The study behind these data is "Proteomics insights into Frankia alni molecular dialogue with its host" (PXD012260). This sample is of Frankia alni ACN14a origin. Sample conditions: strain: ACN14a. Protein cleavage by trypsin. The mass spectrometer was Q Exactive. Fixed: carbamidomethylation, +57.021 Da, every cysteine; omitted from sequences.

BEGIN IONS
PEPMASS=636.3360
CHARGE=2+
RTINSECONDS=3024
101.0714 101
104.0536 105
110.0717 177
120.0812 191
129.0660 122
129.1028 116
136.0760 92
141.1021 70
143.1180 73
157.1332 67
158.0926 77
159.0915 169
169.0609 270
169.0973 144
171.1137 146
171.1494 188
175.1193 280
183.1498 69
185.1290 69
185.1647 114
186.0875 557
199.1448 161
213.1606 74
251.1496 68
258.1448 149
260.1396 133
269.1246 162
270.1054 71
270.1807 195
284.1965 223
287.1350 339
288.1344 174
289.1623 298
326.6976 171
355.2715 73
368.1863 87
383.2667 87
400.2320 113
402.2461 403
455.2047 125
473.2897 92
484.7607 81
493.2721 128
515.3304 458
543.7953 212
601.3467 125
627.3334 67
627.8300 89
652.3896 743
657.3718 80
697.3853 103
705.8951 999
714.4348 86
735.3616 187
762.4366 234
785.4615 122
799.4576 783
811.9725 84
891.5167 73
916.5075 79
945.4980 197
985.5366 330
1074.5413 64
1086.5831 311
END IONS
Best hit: GQTWFHLLGGR
ID confidence: 99%
Modifications: none; Calculated monoisotopic mass: 1270.6571 Da; Precursor error: +0.3 ppm; Intensity explained: 63%; Protein match: Nudix hydrolase domain-containing protein (FRAAL6310, Q0RC94); Location: 51-61; Order not fixed by the main ion series: G1-Q2
Annotated peaks:
  175.1193 y1
  289.1623 y3
  402.2461 y4
  515.3304 y5
  652.3896 y6
  326.6976 y6²⁺
  799.4576 y7
  400.2320 y7²⁺
  985.5366 y8
  493.2721 y8²⁺
  1086.5831 y9
  543.7953 y9²⁺
  186.0875 b2
  287.1350 b3
  484.7607 y8-NH3²⁺
  169.0609 b2-NH3
  269.1246 b3-H2O
  270.1054 b3-NH3
  455.2047 b4-H2O
  158.0926 a2
  627.3334 p-H2O²⁺
  143.1180 LG-CO internal
  171.1137 LG internal
  251.1496 HL internal
  260.1396 TW-CO internal
  284.1965 LLG internal
  288.1344 TW internal
  101.0714 immonium Q
  110.0717 immonium H
  120.0812 immonium F
  159.0915 immonium W
  627.8300 p-H2O²⁺ isotope